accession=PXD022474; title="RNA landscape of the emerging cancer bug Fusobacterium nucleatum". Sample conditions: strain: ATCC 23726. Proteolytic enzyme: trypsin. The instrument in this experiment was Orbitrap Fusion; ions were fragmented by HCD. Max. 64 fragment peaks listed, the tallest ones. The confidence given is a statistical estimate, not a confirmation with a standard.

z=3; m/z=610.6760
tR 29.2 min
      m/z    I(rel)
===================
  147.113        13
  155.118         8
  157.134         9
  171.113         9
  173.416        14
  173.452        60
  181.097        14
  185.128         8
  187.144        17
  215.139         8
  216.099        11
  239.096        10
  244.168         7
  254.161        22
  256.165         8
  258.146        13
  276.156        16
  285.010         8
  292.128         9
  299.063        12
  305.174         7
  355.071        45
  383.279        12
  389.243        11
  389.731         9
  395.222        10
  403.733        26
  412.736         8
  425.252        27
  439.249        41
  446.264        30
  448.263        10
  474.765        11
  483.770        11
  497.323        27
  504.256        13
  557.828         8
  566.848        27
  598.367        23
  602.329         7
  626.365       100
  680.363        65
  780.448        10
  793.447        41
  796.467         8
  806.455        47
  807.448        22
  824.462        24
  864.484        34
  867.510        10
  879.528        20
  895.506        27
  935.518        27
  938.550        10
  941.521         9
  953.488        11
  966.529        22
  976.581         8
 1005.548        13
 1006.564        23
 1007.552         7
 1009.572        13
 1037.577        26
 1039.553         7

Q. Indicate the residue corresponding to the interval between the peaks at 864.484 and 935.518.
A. gap=71.034; residue=alanine (A); residue mass=71.037

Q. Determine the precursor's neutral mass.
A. Mass (neutral) 1829.006 Da, computed as (m/z − 1.00728) × 3.

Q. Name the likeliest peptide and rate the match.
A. RIINEPTAAALAYGLEK
Estimated probability: 0.99
Other candidates: none

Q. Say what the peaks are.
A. y1+ 147.11, int. AL-CO 157.13, int. GL 171.11, int. AL 185.13, int. AAL 256.17, y2-H2O+ 258.15, y2+ 276.16, int. AYG 292.13, b5-NH3++ 305.17, b3+ 383.28, y3+ 389.24, b7-H2O++ 403.73, b7++ 412.74, b8-H2O++ 439.25, y4+ 446.26, b9-H2O++ 474.77, b9++ 483.77, b4+ 497.32, a5+ 598.37, b5+ 626.37, y6+ 680.36, y7+ 793.45, a7+ 796.47, b7-H2O+ 806.46, b7-NH3+ 807.45, b7+ 824.46, y8+ 864.48, a8+ 867.51, b8+ 895.51, y9+ 935.52, a9+ 938.55, b9+ 966.53, y10+ 1006.56, b10+ 1037.58